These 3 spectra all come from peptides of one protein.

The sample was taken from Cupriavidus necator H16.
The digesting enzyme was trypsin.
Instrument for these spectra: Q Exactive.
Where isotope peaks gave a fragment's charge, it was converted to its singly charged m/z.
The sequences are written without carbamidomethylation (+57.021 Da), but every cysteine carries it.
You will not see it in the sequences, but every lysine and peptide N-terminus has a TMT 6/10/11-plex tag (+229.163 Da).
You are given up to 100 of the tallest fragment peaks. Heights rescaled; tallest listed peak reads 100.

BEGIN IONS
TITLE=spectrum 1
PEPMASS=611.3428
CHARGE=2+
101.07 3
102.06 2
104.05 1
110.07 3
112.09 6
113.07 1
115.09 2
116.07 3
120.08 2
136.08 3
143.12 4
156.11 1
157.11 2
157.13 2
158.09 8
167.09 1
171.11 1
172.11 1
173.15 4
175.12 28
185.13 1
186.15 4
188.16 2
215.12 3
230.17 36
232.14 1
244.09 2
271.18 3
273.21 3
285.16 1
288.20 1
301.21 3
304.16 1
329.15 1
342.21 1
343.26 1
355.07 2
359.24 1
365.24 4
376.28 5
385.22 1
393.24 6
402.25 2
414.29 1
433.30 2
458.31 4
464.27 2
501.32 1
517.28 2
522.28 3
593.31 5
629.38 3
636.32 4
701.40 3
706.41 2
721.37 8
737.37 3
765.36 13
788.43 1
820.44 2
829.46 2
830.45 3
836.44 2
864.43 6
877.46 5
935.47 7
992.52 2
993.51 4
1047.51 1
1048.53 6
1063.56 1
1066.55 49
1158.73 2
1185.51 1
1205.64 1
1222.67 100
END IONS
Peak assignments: {"y1 +R": 175.12, "y2 +G": 232.14, "y4 +GL": 402.25, "y5 +V": 501.32, "y6 +Q": 629.38, "y8 +AE": 829.46, "b1 +Y": 393.24, "b2 +A": 464.27, "b3 +E": 593.31, "b4 +Q": 721.37, "b5 +V": 820.44, "b6 +G": 877.46, "y1-H2O": 157.11, "y1-NH3": 158.09, "y2-NH3": 215.12, "y4-NH3": 385.22, "a1": 365.24, "int QVG": 285.16, "int AEQ": 329.15, "imm Q": 101.07, "imm E": 102.06, "imm R-NH3": 112.09, "imm Y": 136.08, "tag ion": 230.17}
Proposed peptide: YAEQVGLGR, 99%

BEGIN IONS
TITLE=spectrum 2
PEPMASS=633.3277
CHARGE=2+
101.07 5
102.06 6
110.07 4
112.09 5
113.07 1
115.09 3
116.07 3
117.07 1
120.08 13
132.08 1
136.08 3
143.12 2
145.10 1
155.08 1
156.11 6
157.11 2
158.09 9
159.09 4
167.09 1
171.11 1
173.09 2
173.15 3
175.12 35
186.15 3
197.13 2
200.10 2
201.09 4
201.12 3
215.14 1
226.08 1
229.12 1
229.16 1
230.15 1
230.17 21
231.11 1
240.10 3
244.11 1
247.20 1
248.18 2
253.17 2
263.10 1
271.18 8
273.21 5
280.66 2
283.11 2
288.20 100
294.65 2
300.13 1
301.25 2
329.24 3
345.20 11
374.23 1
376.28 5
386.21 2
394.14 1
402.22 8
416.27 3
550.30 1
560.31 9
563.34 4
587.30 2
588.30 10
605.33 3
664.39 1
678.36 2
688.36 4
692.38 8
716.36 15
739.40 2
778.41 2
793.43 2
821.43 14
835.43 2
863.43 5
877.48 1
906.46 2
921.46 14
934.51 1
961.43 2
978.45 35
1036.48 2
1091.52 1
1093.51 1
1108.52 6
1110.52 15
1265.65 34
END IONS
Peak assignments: {"y1 +R": 175.12, "y2 +L": 288.20, "y4 +FD": 550.30, "y5 +Q": 678.36, "y7 +GW": 921.46, "b1 +D": 345.20, "b2 +G": 402.22, "b3 +W": 588.30, "b4 +Q": 716.36, "b5 +F": 863.43, "b6 +D": 978.45, "y1-H2O": 157.11, "y1-NH3": 158.09, "y2-NH3": 271.18, "y3-NH3": 386.21, "b6-NH3": 961.43, "a2": 374.23, "a3": 560.31, "a4": 688.36, "a5": 835.43, "prec": 1265.65, "int DL-CO": 201.12, "int DL": 229.12, "int GW": 244.11, "int FD": 263.10, "imm Q": 101.07, "imm R-NH3": 112.09, "imm F": 120.08, "imm W": 159.09, "tag ion": 230.17}
Proposed peptide: DGWQFDLR, 99%

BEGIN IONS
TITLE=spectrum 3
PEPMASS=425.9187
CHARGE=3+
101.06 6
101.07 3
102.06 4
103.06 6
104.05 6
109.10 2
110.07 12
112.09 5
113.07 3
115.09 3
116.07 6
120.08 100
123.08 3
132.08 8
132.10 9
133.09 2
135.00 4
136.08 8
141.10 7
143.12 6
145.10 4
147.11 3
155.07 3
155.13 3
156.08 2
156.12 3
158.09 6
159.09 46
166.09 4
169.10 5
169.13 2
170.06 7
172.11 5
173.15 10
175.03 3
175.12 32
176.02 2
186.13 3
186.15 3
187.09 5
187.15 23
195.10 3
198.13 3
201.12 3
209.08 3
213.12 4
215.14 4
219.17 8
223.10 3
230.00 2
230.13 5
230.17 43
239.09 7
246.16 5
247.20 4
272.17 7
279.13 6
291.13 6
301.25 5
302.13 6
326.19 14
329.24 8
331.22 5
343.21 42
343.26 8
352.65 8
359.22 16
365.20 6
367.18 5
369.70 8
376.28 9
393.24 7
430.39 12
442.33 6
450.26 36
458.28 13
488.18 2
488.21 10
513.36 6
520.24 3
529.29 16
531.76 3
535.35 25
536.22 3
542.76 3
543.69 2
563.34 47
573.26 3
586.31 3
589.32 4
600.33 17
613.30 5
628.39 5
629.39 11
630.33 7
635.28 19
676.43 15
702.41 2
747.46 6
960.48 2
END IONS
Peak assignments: {"y1 +R": 175.12, "y2 +A": 246.16, "y3 +P": 343.21, "y3^2": 172.11, "y4 +W": 529.29, "y5 +A": 600.33, "b1 +Y": 393.24, "b2 +G": 450.26, "b3 +L": 563.34, "b4 +I": 676.43, "b5 +A": 747.46, "y1-NH3": 158.09, "y3-NH3": 326.19, "a3": 535.35, "imm R-NH3": 112.09, "imm Y": 136.08, "imm W": 159.09, "tag ion": 230.17}
Proposed peptide: YGLIAWPAR, 99%

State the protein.
DUF2950 domain-containing protein (H16_B2075, Q0JZG7).

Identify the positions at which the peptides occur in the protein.
DGWQFDLR (124-131), YAEQVGLGR (163-171), YGLIAWPAR (234-242).

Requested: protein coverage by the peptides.
Covered residues: 26/289 (9%).